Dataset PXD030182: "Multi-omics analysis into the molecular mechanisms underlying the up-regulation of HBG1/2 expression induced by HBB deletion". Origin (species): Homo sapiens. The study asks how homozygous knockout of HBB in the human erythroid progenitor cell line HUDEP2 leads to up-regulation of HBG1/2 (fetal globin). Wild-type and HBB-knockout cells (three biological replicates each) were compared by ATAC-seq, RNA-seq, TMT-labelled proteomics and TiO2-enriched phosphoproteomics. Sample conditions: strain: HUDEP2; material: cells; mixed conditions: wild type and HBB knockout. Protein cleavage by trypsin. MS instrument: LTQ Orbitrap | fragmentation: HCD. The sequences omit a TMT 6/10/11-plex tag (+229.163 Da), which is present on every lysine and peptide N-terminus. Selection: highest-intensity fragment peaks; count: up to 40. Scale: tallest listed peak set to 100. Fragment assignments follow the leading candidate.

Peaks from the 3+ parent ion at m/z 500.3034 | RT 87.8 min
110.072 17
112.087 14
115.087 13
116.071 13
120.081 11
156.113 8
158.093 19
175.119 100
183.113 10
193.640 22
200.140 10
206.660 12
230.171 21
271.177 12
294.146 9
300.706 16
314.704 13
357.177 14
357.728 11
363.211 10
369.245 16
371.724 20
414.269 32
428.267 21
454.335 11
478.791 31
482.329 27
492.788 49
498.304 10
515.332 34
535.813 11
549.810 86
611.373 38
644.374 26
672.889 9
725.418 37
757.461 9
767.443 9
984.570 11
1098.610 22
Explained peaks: 175.119 y1 +R, 515.332 y4 +NLL, 644.374 y5 +E, 757.461 y6 +L, 193.640 b1²⁺ +R, 314.704 b3²⁺ +LE, 371.724 b4²⁺ +N, 428.267 b5²⁺ +L, 984.570 b6 +E, 492.788 b6²⁺, 1098.610 b7 +N, 549.810 b7²⁺, 158.093 y1-NH3, 271.177 y2-NH3, 498.304 y4-NH3, 482.329 b2-NH3, 611.373 b3-NH3, 725.418 b4-NH3, 363.211 b4-NH3²⁺, 357.177 int LEN, 112.087 imm. R-NH3, 230.171 whole tag
Call: RLENLENLLR, 99%
Formula: C62[13C]4H116N19[15N]O19
Explained intensity: 71%
Cleavages seen: 7 of 9
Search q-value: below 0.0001
Order taken from the database: L2-E3